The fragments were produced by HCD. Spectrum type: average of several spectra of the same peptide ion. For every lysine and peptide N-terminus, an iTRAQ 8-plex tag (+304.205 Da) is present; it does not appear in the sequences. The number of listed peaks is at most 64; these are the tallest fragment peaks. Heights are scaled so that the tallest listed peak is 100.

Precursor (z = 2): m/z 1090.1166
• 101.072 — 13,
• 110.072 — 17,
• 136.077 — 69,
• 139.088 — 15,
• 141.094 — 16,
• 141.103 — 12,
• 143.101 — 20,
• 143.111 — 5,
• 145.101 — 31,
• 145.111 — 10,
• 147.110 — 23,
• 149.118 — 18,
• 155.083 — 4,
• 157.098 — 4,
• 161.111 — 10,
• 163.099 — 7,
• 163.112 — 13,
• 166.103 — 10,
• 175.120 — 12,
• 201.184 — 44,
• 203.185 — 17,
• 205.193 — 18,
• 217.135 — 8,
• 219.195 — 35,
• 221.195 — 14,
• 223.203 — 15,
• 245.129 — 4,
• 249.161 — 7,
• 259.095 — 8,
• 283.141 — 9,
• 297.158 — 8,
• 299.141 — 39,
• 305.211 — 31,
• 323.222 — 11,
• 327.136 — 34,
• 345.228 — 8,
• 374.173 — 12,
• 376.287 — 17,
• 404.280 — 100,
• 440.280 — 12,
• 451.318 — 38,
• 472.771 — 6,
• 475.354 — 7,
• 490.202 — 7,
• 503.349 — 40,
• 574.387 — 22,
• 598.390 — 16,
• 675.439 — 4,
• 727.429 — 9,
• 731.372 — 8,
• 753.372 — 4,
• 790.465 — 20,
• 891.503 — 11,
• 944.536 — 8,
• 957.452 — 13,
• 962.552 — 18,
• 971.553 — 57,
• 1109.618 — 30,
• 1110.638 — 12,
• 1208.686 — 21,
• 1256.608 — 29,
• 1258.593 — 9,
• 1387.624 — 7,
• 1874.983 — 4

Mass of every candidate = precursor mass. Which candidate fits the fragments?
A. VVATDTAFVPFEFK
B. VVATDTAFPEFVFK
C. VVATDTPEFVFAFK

VVATDTAFVPFEFK, option A. A count of matched b and y ions gives 13 for A, 10 for B and 8 for C.

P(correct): 99%
Assigned peaks: 305.211 is intact tag, 374.173 is internal-PFE, 376.287 is a1, 404.280 is b1, 451.318 is y1, 475.354 is a2, 503.349 is b2, 574.387 is b3, 598.390 is y2, 675.439 is b4, 727.429 is y3, 790.465 is b5, 891.503 is b6, 944.536 is b7-H2O, 962.552 is b7, 971.553 is y5, 1109.618 is b8, 1110.638 is b8 13C, 1208.686 is b9